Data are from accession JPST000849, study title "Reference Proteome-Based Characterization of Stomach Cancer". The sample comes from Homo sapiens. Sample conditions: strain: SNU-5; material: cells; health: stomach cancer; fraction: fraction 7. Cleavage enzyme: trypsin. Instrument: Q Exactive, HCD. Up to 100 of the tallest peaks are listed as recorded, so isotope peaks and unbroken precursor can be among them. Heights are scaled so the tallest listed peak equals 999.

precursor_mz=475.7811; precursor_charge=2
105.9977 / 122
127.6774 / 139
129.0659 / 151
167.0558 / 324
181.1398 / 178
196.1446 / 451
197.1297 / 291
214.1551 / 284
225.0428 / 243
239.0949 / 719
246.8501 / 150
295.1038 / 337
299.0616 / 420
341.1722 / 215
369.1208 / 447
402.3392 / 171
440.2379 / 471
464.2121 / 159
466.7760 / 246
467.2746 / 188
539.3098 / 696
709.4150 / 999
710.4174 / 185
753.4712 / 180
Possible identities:
* QLGLVVC(cam)R(+6) [0.99]
Modified residues: carbamidomethylation on C7 and a heavy SILAC label on R8
Elemental formula: C34[13C]6H73N13O11S
Monoisotopic mass: 949.5475 Da
Cleavages seen: 5 of 7
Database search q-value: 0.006
Taxon: Homo sapiens
Fragment assignments: y1 181.1398, a2 214.1551, y2 341.1722, y3 440.2379, prec-H2O²⁺ 466.7760, prec-H2O²⁺+i 467.2746, y4 539.3098, y6 709.4150, y6+i 710.4174